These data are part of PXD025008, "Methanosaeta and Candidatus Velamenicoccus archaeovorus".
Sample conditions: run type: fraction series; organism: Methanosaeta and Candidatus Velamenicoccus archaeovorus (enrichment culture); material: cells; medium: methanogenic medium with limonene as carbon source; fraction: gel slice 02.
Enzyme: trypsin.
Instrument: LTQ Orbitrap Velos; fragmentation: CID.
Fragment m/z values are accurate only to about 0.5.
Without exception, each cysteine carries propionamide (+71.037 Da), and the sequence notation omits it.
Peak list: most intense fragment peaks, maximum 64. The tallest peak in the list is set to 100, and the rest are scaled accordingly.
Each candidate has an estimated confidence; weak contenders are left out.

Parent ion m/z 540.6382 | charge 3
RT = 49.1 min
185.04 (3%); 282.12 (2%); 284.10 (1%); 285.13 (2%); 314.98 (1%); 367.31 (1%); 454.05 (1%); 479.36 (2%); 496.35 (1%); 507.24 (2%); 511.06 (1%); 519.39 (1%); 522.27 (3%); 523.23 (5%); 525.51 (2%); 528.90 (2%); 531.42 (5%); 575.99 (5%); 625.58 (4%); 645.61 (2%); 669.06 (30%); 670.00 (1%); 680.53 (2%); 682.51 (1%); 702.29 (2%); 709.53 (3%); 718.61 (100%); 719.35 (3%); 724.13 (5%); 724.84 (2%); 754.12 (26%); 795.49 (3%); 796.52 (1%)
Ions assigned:
m/z 525.51: y9++
m/z 575.99: y10++ +T
m/z 625.58: y11++ +V
m/z 669.06: y12++ +S
m/z 718.61: y13++ +V
m/z 479.36: y13+++
m/z 754.12: y14++ +A
m/z 185.04: b2 +IA
m/z 709.53: y13-H2O++
ID: IAVSVTVNDADFLKK (almost certain)
Chemical formula: C73H122N18O23
Mass error: -0.2 ppm
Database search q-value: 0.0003
Neutral mass: 1618.893 Da
Order not fixed by the main ion series: V7-K15